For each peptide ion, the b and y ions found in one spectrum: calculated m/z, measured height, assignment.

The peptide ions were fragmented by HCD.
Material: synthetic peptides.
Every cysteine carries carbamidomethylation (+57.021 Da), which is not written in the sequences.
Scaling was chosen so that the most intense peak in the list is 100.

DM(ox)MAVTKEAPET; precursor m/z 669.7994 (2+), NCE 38
[120.066,13] y1
[249.108,3] y2
[263.070,100] b2
[346.161,40] y3
[394.110,36] b3
[417.198,8] y4
[465.147,19] b4
[564.216,4] b5
[665.263,3] b6
[674.336,10] y6
[775.383,8] y7
[874.452,5] y8
[922.401,3] b8
[945.489,4] y9
[993.438,3] b9

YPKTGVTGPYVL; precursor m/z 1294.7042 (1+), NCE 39
[261.123,100] b2
[389.218,55] b3
[490.266,37] b4
[547.287,20] b5
[646.356,31] b6
[747.404,9] b7
[804.425,11] b8

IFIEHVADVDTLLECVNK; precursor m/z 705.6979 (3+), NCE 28
[147.113,16] y1
[261.156,16] y2
[261.160,16] b2
[520.255,11] y4
[570.290,8] b10^2+
[620.814,11] b11^2+
[649.297,19] y5
[677.356,11] b12^2+
[762.381,29] y6
[875.466,9] y7
[925.478,10] b8
[976.513,7] y8
[1001.501,100] y17^2+
[1139.573,6] b10

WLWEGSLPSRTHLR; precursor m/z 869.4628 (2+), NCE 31
[175.119,81] y1
[288.203,7] y2
[300.171,39] b2
[425.262,7] y3
[433.751,7] y7^2+
[486.250,11] b3
[490.293,7] y8^2+
[526.310,14] y4
[562.320,100] y10^2+
[615.293,7] b4
[626.841,10] y11^2+
[719.881,35] y12^2+
[725.865,6] b12^2+
[776.423,14] y13^2+
[782.407,6] b13^2+
[866.495,19] y7
[979.580,5] y8
[1123.633,10] y10
[1212.616,7] b10
[1252.676,7] y11
[1313.664,3] b11
[1438.755,5] y12
[1450.723,10] b12
[1563.807,26] b13

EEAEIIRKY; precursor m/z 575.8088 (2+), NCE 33
[182.081,7] y1
[259.092,39] b2
[310.176,10] y2
[330.130,10] b3
[346.726,9] y5^2+
[411.248,6] y6^2+
[446.766,30] y7^2+
[459.172,10] b4
[466.277,35] y3
[485.272,13] b8^2+
[511.287,11] y8^2+
[572.256,2] b5
[579.361,80] y4
[692.445,88] y5
[821.488,64] y6
[841.441,5] b7
[892.525,100] y7
[969.536,5] b8
[1021.568,7] y8

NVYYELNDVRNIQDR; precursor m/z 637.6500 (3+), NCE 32
[175.119,6] y1
[214.119,9] b2
[377.182,4] b3
[401.220,1] y6^2+
[418.204,1] y3
[450.754,17] y7^2+
[565.289,2] y9^2+
[621.831,9] y10^2+
[645.331,1] y5
[686.352,15] y11^2+
[767.884,38] y12^2+
[849.416,100] y13^2+
[898.950,1] y14^2+
[900.501,1] y7

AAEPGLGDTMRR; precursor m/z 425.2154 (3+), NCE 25
[143.081,16] b2
[175.119,6] y1
[272.124,4] b3
[282.158,3] y4^2+
[339.671,2] y5^2+
[368.182,10] y6^2+
[369.177,1] b4
[453.235,19] y8^2+
[501.761,100] y9^2+
[563.308,2] y4
[566.282,16] y10^2+
[601.801,8] y11^2+
[678.335,3] y5
[905.462,1] y8